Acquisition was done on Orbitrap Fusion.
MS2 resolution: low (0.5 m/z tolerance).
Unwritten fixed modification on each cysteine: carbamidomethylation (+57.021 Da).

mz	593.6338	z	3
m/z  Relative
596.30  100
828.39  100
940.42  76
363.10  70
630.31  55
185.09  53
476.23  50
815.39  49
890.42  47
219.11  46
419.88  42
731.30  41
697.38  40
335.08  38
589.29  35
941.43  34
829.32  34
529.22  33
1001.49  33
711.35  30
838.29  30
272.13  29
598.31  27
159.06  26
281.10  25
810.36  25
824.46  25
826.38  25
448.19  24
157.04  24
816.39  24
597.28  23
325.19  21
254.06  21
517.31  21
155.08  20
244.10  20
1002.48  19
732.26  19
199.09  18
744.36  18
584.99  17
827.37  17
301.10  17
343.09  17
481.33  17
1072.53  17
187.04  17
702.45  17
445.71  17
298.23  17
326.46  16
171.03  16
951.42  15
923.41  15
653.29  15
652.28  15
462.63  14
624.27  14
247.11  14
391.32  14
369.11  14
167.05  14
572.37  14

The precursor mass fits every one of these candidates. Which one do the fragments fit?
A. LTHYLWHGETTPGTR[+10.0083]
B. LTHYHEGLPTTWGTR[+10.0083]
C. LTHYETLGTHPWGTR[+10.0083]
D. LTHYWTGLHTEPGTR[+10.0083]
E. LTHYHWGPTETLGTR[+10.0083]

Candidate B.

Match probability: 0.99
Assigned peaks:
185.09 → y1
343.09 → y3
529.22 → y4
630.31 → y5
731.30 → y6
828.39 → y7
652.28 → b5
391.32 → b6^2
838.29 → b7
419.88 → b7^2
951.42 → b8
476.23 → b8^2
167.05 → y1-18
325.19 → y3-18
824.46 → y14-18^2
187.04 → a2
810.36 → y7-18 or a7
923.41 → y8-18 or a8
159.06 → immonium W
732.26 → y6+i
829.32 → y7+i